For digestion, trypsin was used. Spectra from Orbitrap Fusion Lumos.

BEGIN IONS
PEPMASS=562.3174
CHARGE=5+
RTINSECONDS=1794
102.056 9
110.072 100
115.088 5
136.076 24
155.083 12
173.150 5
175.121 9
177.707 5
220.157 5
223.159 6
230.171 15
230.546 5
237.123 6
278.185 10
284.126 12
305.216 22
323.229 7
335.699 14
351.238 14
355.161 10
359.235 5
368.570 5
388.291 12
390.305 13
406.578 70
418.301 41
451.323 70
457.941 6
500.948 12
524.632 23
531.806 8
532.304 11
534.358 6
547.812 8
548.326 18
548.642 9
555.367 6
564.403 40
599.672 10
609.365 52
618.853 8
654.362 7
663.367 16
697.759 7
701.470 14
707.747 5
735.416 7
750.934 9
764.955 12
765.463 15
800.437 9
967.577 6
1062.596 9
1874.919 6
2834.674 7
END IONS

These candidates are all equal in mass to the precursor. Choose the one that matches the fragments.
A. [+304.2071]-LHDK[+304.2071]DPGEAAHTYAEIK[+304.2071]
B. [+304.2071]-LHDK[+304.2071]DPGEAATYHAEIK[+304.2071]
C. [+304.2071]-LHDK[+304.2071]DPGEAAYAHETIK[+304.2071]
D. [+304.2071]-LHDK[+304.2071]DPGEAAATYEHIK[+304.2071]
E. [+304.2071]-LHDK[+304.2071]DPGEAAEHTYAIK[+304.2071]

[+304.2071]-LHDK[+304.2071]DPGEAAATYEHIK[+304.2071], choice D. Matching b and y ions: 13 for A, 13 for B, 13 for C, 16 for D and 13 for E.

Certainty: very high
Assignments:
451.323 y1+
564.403 y2+
701.470 y3+
351.238 y3++
547.812 y6++
618.853 y8++
654.362 y9++
418.301 b1+
555.367 b2+
278.185 b2++
335.699 b3++
609.365 b5++
406.578 b5+++
457.941 b7+++
750.934 b8++
500.948 b8+++
524.632 b9+++
390.305 a1+
155.083 int. PG
284.126 int. PGE
355.161 int. PGEA
663.367 int. DK[+304.2071]D
102.056 E immonium
110.072 H immonium
136.076 Y immonium
305.216 tag ion